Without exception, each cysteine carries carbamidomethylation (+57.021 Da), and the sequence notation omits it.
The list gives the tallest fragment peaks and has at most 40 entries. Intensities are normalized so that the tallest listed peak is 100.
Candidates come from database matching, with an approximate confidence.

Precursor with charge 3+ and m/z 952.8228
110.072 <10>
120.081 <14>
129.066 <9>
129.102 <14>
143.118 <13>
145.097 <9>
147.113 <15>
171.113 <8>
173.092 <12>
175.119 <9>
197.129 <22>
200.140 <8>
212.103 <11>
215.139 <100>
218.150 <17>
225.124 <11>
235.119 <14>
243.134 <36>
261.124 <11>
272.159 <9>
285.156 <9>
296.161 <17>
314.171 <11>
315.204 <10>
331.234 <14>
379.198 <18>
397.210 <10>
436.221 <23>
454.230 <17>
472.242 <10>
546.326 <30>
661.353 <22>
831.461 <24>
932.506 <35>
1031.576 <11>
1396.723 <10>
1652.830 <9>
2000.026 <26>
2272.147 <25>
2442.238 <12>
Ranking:
1. EIATGIANSPHLQQFW[Dioxidation]VTGIDSQLAK: 0.90
Formula: C127H198N34O41
Calculated monoisotopic mass: 2855.4454 Da
Precursor mass error: +0.4 ppm
Protein match: Myb-binding protein 1A-like protein (LOC118275201, A0A9R0DDA7)
Location: 257-282
Taxon: Spodoptera frugiperda
Explained peaks:
147.113: y1
218.150: y2
331.234: y3
546.326: y5
661.353: y6
831.461: y8
932.506: y9
1031.576: y10
1396.723: y12
1652.830: y14
2000.026: y17
2272.147: y20
2442.238: y22
243.134: b2
314.171: b3
472.242: b5
129.102: y1-H2O
200.140: y2-H2O
225.124: b2-H2O
296.161: b3-H2O
397.210: b4-H2O
454.230: b5-H2O
215.139: a2
143.118: internal GI-CO
145.097: internal AT-CO
171.113: internal GI
173.092: internal AT
235.119: internal PH
272.159: internal TGI
110.072: imm(H)
120.081: imm(F)

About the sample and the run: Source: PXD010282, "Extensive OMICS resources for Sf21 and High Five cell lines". Organisms in this study: Spodoptera frugiperda and Trichoplusia ni. Experimental condition: strain: Sf21; material: cells; extract: tryptic peptides, high pH reversed-phase prefractionated; method: MaxQuant Andromeda peak list, HCD FTMS. The proteins were cleaved with trypsin. Fragments with a clear isotope pattern were recalculated as singly charged ions.